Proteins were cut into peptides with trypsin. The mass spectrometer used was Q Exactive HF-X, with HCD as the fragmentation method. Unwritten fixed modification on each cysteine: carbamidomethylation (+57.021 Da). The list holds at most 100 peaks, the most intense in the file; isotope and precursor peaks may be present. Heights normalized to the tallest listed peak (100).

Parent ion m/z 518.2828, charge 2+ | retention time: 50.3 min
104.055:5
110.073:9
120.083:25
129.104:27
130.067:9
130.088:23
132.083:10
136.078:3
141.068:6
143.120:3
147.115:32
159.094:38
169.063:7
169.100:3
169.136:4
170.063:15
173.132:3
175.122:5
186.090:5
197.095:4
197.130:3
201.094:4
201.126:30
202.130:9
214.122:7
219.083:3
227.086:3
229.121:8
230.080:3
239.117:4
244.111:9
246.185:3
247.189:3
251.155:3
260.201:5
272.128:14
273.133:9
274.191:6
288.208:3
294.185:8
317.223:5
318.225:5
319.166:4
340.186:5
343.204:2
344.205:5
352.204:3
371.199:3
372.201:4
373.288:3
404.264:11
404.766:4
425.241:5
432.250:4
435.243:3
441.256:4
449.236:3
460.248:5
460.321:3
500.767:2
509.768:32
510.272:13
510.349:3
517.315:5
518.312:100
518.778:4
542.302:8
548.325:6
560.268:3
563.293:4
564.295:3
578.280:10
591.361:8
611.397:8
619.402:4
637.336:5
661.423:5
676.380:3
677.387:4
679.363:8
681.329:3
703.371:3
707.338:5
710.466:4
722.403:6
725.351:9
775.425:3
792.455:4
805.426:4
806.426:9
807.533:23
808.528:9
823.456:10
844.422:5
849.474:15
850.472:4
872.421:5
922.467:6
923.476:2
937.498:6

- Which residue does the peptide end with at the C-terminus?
  K, that is, lysine.

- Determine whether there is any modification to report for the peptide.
  No, nothing to report.

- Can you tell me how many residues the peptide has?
  A total of 8 residues.

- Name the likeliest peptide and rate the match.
  WGLHTFFK
Match confidence: 0.99

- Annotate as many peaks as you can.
  110.07 (H immonium) | 120.08 (F immonium) | 129.10 (y1-18) | 130.09 (y1-17) | 147.12 (y1) | 159.09 (W immonium) | 244.11 (b2) | 294.19 (y2) | 340.19 (y5^2+) | 352.20 (int(LHT)) | 425.24 (y7^2+) | 441.26 (y3) | 509.77 (parent-17^2+) | 510.27 (parent-17^2+ isotope) | 542.30 (y4) | 679.36 (y5) | 775.43 (y6-17) | 792.46 (y6) | 849.47 (y7) | 850.47 (y7 isotope)
Likely interfering peptide: VNTMMSILK [z=2] - 214.12 (b2) | 260.20 (y2) | 373.29 (y3) | 460.32 (y4) | 591.36 (y5) | 722.40 (y6) | 823.46 (y7) | 937.50 (y8)